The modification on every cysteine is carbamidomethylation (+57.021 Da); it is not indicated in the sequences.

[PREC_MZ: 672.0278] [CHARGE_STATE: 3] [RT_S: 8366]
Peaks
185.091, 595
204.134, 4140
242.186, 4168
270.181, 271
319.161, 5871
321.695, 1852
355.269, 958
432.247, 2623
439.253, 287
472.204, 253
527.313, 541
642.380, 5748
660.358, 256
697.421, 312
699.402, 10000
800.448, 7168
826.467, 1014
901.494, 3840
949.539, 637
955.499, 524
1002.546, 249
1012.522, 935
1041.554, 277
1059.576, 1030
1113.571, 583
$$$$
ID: LKIGN[Deamidated]GLEEGTTTGPLIDGK
ID confidence: 0.95
PTMs: deamidation on N5
Matched intensity: 96%
From protein: Glutarate-semialdehyde dehydrogenase (davD, Q88RC0)
Organism: Pseudomonas putida
Order not fixed by the main ion series: L1-K2, G4-N5, G6-L7, P15-L16, G19-K20
Interpreted peaks: 204.13 is y2; 242.19 is b2; 319.16 is y3; 321.70 is y6++; 355.27 is b3; 432.25 is y4; 439.25 is int PLID; 527.31 is b5; 642.38 is y6; 697.42 is b7; 699.40 is y7; 800.45 is y8; 826.47 is b8; 901.49 is y9; 955.50 is b9; 1002.55 is y10; 1012.52 is b10; 1041.55 is y11-H2O; 1059.58 is y11; 1113.57 is b11

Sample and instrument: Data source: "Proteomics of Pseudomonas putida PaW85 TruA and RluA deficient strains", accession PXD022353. The sample material stems from Pseudomonas putida KT2440. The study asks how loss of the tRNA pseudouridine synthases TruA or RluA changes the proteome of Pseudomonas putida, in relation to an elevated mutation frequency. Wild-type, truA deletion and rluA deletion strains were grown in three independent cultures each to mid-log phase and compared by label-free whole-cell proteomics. The sample: strain: PaW85 (KT2440 isogenic); material: whole cells; genotype: truA deletion; medium: M9 glucose + casamino acids; time: mid-log phase. enzyme=trypsin. Instrument for these spectra: LTQ Orbitrap XL.